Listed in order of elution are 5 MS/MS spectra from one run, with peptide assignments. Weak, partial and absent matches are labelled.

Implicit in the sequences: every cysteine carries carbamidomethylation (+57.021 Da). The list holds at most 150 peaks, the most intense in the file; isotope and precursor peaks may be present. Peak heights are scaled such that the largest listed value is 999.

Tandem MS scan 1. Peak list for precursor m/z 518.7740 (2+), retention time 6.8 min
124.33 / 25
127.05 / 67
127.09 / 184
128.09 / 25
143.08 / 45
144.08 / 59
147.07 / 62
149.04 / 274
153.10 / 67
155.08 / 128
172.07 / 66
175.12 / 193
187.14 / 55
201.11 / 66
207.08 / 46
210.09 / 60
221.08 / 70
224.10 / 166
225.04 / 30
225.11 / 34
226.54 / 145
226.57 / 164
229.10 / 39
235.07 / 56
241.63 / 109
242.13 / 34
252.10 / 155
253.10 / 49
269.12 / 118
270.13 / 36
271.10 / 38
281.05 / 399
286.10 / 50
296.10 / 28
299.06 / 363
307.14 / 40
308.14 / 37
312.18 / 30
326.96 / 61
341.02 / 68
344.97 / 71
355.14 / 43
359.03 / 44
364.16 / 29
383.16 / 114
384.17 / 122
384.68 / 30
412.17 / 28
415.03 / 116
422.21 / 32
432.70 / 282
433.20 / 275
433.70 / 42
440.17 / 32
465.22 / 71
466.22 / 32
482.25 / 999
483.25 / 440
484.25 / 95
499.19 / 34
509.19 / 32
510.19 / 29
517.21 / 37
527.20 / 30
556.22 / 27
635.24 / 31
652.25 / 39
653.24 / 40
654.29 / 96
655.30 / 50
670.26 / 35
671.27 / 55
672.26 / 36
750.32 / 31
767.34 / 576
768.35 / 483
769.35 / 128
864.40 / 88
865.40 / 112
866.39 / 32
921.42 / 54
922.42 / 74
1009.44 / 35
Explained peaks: no assignments
Likeliest peptide: none found

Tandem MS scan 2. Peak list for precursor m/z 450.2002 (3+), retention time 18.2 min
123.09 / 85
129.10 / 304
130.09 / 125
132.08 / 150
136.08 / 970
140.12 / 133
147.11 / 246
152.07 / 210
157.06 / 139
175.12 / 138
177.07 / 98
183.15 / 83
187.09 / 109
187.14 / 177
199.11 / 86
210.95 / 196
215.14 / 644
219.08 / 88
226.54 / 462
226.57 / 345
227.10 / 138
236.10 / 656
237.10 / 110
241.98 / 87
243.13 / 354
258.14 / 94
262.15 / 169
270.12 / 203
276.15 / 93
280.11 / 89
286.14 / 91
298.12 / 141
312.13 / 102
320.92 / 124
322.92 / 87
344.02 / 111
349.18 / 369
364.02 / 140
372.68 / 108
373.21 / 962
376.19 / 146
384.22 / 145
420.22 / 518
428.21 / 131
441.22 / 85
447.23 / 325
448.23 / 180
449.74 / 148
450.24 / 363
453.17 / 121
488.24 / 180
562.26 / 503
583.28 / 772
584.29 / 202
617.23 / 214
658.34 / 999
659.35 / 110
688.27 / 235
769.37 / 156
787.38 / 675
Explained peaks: y1+ = 147.11, y2+ = 276.15, y3+ = 373.21, y4+ = 488.24, b2+ = 258.14, y1-H2O+ = 129.10, y1-NH3+ = 130.09
Likeliest peptide: KEEETEDDPEK
Match confidence: low, 60%

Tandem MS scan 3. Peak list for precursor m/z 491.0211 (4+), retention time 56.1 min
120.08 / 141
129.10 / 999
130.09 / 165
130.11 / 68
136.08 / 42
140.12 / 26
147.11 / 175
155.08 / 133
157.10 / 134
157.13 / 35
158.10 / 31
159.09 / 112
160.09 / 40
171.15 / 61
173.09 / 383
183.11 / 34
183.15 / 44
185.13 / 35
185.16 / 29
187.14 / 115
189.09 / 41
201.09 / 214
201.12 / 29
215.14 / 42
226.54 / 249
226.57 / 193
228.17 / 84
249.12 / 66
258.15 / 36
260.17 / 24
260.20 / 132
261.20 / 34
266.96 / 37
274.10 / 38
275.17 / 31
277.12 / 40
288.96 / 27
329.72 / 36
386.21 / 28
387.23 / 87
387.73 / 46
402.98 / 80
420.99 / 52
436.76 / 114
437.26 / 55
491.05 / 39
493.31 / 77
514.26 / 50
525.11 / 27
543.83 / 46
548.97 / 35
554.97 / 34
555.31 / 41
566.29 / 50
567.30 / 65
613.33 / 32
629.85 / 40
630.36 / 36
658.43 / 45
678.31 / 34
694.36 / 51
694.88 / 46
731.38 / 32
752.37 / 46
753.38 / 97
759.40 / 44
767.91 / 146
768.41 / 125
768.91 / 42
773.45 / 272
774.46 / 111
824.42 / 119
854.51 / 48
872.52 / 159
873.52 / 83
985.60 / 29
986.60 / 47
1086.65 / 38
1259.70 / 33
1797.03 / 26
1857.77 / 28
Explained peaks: no assignments
Likeliest peptide: no peptide assigned

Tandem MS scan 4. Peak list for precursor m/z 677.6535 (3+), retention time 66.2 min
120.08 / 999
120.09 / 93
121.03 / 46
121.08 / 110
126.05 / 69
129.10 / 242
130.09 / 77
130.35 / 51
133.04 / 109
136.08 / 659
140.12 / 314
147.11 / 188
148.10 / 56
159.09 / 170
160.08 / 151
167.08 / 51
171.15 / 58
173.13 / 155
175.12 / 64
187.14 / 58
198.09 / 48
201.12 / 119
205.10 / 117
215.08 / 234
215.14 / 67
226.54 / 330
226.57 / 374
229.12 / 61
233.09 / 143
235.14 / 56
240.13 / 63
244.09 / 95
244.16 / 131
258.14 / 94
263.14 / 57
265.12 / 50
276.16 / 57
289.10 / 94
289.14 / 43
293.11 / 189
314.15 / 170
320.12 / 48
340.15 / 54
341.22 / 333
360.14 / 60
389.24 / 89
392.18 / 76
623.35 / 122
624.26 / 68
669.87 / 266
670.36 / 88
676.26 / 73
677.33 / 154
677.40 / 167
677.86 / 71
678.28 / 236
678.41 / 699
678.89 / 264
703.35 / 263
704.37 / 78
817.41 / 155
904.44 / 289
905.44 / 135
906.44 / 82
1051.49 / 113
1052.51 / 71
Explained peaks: y1+ = 147.11, y2+ = 276.16, y3+ = 389.24, y6+ = 703.35, y7+ = 817.41, y8+ = 904.44, y9+ = 1051.49, b2+ = 233.09, b5+ = 624.26, y1-H2O+ = 129.10, y1-NH3+ = 130.09, y2-H2O+ = 258.14, b2-H2O+ = 215.08, b3-H2O+ = 314.15, a2+ = 205.10, internal-TV-CO = 173.13, internal-TV = 201.12, internal-LD = 229.12, internal-DQ = 244.09, internal-YE-CO = 265.12, internal-YE = 293.11, imm(F) = 120.08, imm(Y) = 136.08, imm(F) isotope = 121.08, y8+ isotope = 905.44, y8+ 2nd isotope = 906.44
Likeliest peptide: MTVYELDQFSNGQEIEK
Match confidence: very high, 99%
Mods: none; Residues the ladder does not order: M1-T2, V3-E5, L6-Q8, G12-E14

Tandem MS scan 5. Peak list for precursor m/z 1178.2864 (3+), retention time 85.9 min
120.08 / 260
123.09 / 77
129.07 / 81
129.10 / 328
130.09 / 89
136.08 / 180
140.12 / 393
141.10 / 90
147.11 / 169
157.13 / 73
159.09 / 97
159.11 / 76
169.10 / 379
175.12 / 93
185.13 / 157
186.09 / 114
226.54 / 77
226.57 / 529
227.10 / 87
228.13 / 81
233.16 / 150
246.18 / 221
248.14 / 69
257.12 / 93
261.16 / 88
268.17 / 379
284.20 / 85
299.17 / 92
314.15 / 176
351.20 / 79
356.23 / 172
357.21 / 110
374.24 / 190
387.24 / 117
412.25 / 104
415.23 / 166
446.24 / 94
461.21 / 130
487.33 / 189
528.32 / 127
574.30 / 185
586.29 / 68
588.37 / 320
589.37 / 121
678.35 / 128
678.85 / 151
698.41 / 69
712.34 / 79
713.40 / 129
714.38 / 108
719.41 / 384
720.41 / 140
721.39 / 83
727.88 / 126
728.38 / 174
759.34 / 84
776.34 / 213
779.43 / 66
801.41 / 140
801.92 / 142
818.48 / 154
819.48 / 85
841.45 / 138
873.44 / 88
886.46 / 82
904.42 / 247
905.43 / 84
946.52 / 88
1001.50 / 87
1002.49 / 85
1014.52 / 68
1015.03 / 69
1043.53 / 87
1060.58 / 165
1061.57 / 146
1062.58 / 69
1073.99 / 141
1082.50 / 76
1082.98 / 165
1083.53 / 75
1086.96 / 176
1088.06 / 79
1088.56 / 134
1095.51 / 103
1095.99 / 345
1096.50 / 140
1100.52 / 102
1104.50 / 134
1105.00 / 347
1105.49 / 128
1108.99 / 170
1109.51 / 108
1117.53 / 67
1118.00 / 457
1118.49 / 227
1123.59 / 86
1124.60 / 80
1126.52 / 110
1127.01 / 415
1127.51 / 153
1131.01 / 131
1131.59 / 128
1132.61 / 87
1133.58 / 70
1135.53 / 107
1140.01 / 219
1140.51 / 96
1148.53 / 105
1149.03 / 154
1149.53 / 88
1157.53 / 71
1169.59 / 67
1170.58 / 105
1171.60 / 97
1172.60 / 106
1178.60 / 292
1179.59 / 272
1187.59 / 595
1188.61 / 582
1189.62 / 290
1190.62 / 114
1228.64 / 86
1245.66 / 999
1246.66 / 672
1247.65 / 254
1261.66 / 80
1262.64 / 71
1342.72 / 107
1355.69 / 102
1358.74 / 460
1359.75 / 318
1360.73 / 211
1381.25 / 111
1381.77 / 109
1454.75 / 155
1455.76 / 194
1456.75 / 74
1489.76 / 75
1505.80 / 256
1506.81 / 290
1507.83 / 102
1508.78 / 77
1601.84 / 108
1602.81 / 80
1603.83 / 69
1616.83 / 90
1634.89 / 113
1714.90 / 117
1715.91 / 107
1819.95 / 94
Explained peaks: y1+ = 147.11, y2+ = 246.18, y3+ = 374.24, y4+ = 487.33, y5+ = 588.37, y6+ = 719.41, y7+ = 818.48, y8+ = 946.52, y9+ = 1060.58, y12+ = 1245.66, y13+ = 1358.74, y14+ = 1505.80, b2+ = 185.13, b3+ = 284.20, b4+ = 412.25, b7+ = 776.34, b9+ = 1001.50, b11+ = 1187.59, b13+ = 1355.69, b13++ = 678.35, b14+ = 1454.75, b14++ = 727.88, b15+ = 1601.84, b15++ = 801.41, b16+ = 1714.90, b17++ = 886.46, b19++ = 1014.52, b20++ = 1088.06, y1-H2O+ = 129.10, y1-NH3+ = 130.09, y3-H2O+ = 356.23, y3-NH3+ = 357.21, y6-H2O++ = 351.20, y11-NH3+ = 1171.60, y12-NH3+ = 1228.64, y15-NH3+ = 1616.83, b7-CH4SO+ = 712.34, b11-CH4SO+ = 1123.59, b11-H2O+ = 1169.59, b11-NH3+ = 1170.58, a2+ = 157.13, p-NH3+++ = 1172.60, internal-GGA = 186.09, internal-IGG = 228.13, internal-VPA = 268.17, internal-IGQ = 299.17, internal-GQQ = 314.15, internal-PAVF = 415.23, internal-GQQF = 461.21, internal-PAVFI = 528.32, imm(F) = 120.08, y5+ isotope = 589.37, b13++ isotope = 678.85, y6+ isotope = 720.41, b14++ isotope = 728.38, b15++ isotope = 801.92, y7+ isotope = 819.48, b20++ isotope = 1088.56, b11-CH4SO+ isotope = 1124.60, y12+ isotope = 1246.66, y13+ isotope = 1359.75, b14+ isotope = 1455.76, y14+ isotope = 1506.81, b16+ isotope = 1715.91
Likeliest peptide: ALVQM[Oxidation]GCKPSVPAVFIGQQFIGGANQVMTLQVK
Match confidence: very high, 99%
Mods: oxidation on M5; Residues the ladder does not order: A1-L2, M5-C7, K8-P9, S10-V11, P12-A13, G22-A24

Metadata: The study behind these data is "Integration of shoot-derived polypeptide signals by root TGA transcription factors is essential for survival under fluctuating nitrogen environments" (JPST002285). Sample origin: Arabidopsis thaliana. The proteins were cleaved with trypsin. The instrument was Orbitrap Exploris 480, and the fragmentation method was HCD.